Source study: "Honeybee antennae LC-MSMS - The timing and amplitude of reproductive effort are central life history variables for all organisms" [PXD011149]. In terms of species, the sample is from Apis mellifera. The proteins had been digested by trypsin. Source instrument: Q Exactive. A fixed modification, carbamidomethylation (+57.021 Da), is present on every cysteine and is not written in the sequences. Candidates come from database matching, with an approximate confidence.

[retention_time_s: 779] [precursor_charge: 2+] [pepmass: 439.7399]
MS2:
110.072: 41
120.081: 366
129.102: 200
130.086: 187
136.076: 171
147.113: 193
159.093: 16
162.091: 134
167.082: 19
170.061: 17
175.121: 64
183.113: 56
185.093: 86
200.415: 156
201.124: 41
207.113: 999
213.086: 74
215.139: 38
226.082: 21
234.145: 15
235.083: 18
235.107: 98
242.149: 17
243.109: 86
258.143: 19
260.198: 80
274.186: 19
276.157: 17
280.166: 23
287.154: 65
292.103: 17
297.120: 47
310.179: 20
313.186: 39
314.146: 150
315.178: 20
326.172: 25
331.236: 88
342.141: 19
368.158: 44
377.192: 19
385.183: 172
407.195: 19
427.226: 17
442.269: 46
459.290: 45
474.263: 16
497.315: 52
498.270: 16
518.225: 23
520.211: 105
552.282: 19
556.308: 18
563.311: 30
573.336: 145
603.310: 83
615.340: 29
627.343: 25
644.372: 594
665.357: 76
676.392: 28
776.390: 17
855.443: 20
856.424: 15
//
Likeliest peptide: SFANQALK
How sure: very high
Monoisotopic mass: 877.4658 Da | Cleavages seen: 6 of 7 | Source protein: Ferritin (551684, A0A7M7R7Z9) | Position in protein: 147-154 | Organism: Apis mellifera
Explained peaks: 147.113 [y(1)]; 260.198 [y(2)]; 331.236 [y(3)]; 459.290 [y(4)]; 573.336 [y(5)]; 644.372 [y(6)]; 235.107 [b(2)]; 129.102 [y(1)-H2O]; 130.086 [y(1)-NH3]; 442.269 [y(4)-NH3]; 556.308 [y(5)-NH3]; 627.343 [y(6)-NH3]; 207.113 [a(2)]; 243.109 [int(NQ)]; 313.186 [int(QAL)]; 314.146 [int(ANQ)]; 385.183 [int(ANQA)]; 120.081 [immonium F]